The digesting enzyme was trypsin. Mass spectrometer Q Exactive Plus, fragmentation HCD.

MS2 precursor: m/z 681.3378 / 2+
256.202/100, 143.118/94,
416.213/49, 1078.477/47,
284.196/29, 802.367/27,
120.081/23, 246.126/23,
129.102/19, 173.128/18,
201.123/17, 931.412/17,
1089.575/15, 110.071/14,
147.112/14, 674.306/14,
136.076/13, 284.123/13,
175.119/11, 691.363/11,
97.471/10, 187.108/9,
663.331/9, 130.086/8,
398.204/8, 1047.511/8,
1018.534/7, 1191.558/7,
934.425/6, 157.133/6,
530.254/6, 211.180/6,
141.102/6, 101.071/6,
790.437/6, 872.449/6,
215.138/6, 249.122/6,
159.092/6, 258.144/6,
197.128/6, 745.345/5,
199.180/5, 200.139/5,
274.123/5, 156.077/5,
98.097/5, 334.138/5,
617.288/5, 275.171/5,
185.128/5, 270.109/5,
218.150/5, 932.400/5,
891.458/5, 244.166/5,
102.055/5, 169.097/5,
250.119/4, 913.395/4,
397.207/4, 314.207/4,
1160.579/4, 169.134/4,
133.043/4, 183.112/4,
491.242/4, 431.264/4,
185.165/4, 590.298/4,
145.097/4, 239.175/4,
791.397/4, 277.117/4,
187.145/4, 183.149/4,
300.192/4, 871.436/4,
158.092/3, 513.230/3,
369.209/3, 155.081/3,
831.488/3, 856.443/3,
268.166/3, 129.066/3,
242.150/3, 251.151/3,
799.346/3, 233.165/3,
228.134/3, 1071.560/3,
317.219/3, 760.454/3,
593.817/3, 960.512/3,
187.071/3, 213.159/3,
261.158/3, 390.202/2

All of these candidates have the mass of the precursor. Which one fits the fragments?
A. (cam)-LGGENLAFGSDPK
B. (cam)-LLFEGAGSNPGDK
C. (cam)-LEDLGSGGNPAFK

Chosen: B ((cam)-LLFEGAGSNPGDK). Matching b and y ions: 4 for A, 12 for B and 2 for C.

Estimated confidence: 85%
Annotation:
- 101.071: internal-GA-CO
- 102.055: imm(E)
- 120.081: imm(F)
- 129.066: internal-GA
- 129.102: y(1)-H2O
- 130.086: y(1)-NH3
- 143.118: a(1)
- 147.112: y(1)
- 155.081: internal-PG
- 187.071: internal-EG
- 233.165: internal-LF-CO
- 249.122: internal-FE-CO
- 256.202: a(2)
- 261.158: internal-LF
- 270.109: internal-PGD
- 277.117: internal-FE
- 284.196: b(2)
- 334.138: internal-FEG
- 390.202: internal-LFE
- 398.204: y(4)-H2O
- 416.213: y(4)
- 431.264: b(3)
- 513.230: y(5)-NH3
- 530.254: y(5)
- 617.288: y(6)
- 674.306: y(7)
- 745.345: y(8)
- 802.367: y(9)
- 913.395: y(10)-H2O
- 931.412: y(10)
- 1078.477: y(11)
- 1191.558: y(12)